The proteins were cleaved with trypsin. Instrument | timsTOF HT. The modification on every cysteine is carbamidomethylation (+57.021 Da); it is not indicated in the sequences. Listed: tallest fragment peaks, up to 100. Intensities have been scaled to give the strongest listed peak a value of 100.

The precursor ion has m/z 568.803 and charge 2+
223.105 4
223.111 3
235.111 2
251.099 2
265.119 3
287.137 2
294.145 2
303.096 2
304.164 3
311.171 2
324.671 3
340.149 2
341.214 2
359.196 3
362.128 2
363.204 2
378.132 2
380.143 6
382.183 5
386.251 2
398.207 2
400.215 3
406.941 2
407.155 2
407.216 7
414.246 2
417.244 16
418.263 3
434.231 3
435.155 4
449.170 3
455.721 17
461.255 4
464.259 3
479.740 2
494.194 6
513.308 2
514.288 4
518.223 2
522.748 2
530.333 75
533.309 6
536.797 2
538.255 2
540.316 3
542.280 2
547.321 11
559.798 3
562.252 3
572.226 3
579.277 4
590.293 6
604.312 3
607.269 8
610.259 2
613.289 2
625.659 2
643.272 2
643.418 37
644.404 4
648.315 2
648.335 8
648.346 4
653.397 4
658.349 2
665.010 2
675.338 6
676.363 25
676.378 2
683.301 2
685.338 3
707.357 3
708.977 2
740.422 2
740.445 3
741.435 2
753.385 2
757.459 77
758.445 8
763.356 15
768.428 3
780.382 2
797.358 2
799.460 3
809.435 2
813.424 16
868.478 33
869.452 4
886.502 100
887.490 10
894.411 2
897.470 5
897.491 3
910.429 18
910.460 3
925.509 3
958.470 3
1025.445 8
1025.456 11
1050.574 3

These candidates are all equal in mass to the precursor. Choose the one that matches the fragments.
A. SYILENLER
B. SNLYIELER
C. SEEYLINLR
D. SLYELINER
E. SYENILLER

E, that is, SYENILLER.

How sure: confident
Fragment annotation:
223.11 → a2
251.10 → b2
287.14 → y2-NH3
304.16 → y2
362.13 → b3-H2O
380.14 → b3
400.22 → y3-NH3
407.16 → int. YEN
417.24 → y3
494.19 → b4
513.31 → y4-NH3
530.33 → y4
559.80 → precursor-H2O++
579.28 → a5
607.27 → b5
643.42 → y5
740.42 → y6-NH3
757.46 → y6
868.48 → y7-H2O
886.50 → y7